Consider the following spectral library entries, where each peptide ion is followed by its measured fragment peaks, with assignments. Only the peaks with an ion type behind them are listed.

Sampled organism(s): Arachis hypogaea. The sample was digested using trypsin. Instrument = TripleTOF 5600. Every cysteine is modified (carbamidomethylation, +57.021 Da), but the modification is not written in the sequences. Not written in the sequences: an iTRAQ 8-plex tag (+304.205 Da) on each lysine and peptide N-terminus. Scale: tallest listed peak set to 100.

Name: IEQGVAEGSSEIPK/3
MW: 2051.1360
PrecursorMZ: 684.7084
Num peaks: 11
274.689 34 y2 2+
418.298 82 b1
451.327 100 y1
519.345 25 a2
547.332 27 b2
647.396 21 a3
661.450 21 y3
732.419 75 b4
831.493 70 b5
902.510 30 b6
1031.562 30 b7
Conf.: 99%